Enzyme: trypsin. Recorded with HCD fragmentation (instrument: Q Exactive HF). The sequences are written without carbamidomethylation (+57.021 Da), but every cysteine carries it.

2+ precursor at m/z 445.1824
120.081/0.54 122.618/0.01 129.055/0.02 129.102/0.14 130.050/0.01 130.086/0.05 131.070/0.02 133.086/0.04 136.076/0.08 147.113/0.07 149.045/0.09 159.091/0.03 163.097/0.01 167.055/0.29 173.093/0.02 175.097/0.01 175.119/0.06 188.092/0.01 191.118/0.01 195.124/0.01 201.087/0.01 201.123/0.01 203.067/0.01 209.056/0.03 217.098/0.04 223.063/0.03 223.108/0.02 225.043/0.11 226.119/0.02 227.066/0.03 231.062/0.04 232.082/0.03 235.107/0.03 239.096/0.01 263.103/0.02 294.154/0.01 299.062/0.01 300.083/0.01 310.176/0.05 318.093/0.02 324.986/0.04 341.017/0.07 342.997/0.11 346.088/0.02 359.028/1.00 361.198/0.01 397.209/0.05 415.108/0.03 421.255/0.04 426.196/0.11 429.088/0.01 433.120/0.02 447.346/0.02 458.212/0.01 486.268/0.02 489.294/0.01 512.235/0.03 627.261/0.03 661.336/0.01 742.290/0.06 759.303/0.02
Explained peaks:
- 120.081: Imm-F
- 129.102: y1-H2O
- 130.086: y1-NH3
- 136.076: Imm-Y
- 147.113: y1
- 235.107: a2
- 263.103: b2
- 300.083: int. DN[+0.9840]S-H2O
- 310.176: y2
- 318.093: int. DN[+0.9840]S
- 346.088: int. DDN[+0.9840]
- 397.209: y3
- 433.120: int. DDN[+0.9840]S
- 512.235: y4
- 627.261: y5
- 742.290: y6
Peptide: FDDN[+0.9840]SYK (fairly confident, 95%)
Calculated mass: 888.3501 Da
Backbone bonds with an ion: 6 of 6
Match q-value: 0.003
Neutral mass: 888.350 Da
Residues whose order the peaks leave open: none